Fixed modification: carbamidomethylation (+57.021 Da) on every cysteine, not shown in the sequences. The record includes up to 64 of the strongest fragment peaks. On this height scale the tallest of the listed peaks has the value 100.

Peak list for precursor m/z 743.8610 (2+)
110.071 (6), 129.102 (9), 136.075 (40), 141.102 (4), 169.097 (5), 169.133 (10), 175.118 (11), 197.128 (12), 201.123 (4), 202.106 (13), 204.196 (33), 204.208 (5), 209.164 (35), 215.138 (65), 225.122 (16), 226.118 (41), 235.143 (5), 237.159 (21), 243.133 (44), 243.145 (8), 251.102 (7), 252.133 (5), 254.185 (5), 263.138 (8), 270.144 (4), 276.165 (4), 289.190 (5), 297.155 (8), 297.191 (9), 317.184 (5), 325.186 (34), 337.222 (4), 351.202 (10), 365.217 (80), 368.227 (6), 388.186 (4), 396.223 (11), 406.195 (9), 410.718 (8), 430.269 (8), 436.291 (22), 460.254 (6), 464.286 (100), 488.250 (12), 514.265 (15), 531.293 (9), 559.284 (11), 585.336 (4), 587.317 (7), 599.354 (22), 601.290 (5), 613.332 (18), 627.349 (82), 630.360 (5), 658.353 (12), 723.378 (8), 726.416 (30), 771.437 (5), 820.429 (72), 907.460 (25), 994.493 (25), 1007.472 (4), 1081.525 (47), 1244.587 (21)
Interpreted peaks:
| m/z | ion |
|---|---|
| 175.118 | y1 +R |
| 276.165 | y2 +T |
| 723.378 | y7 |
| 820.429 | y8 +P |
| 410.718 | y8²⁺ |
| 907.460 | y9 +S |
| 994.493 | y10 +S |
| 1081.525 | y11 +S |
| 1244.587 | y12 +Y |
| 243.133 | b2 +(ac)-SL |
| 406.195 | b3 +Y |
| 225.122 | b2-H2O |
| 388.186 | b3-H2O |
| 215.138 | a2 |
| 136.075 | imm(Y) |
Assignment: (ac)-SLYSSSPGGAYVTR (confidence 0.70) or something unlisted (confidence 0.30)
Precursor neutral mass: 1485.707 Da

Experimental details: The specimen is from Mus musculus. Sample details: genotype: wild type; treatment: anti-MCCA antibody pull-down. Digest: trypsin. MS/MS on Q Exactive, fragmentation by HCD.